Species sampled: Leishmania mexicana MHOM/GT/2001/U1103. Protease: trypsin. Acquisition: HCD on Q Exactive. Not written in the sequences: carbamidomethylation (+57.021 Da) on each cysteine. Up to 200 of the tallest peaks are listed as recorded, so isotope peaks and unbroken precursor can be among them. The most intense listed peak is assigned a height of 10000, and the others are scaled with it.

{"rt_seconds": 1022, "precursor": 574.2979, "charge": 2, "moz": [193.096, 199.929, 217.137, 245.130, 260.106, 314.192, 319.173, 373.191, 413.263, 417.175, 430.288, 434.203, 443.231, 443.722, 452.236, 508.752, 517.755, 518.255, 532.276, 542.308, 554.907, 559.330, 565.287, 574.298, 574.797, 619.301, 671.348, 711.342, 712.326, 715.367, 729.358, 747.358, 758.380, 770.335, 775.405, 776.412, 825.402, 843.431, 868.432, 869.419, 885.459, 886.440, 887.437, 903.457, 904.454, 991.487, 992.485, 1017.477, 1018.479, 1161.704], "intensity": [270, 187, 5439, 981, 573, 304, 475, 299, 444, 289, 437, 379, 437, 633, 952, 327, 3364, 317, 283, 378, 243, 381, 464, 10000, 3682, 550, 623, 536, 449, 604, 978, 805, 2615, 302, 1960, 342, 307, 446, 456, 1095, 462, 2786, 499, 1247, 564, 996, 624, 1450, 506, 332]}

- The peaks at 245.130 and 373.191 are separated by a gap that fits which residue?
  Spacing 128.061 -> glutamine (Q), residue mass 128.059.

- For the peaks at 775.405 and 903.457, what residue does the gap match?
  Delta = 128.052; match: glutamine (Q) (residue mass 128.059).

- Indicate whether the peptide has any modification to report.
  No, none.

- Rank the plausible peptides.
  IMQSEEVRR
P(correct): 0.99
Also possible: nothing close

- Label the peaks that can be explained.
  217.137: a2
245.130: b2
260.106: int. MQ
314.192: y2-NH3
373.191: b3
413.263: y3-NH3
430.288: y3
443.231: y7-H2O++
443.722: y7-NH3++
452.236: y7++
508.752: y8-H2O++
517.755: y8++
518.255: y8++ isotope
542.308: y4-NH3
559.330: y4
565.287: precursor-H2O++
574.298: precursor++
574.797: precursor++ isotope
671.348: y5-NH3
758.380: y6-NH3
775.405: y6
776.412: y6 isotope
885.459: y7-H2O
886.440: y7-NH3
887.437: y7-NH3 isotope
903.457: y7
904.454: y7 isotope
1017.477: y8-NH3
1018.479: y8-NH3 isotope

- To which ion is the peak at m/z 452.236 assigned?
  The ion at m/z 452.236 is y7++, corresponding to the last 7 residues (QSEEVRR), charge 2+.

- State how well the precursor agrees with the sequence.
  Expected m/z 574.2980; deviation -0.3 ppm.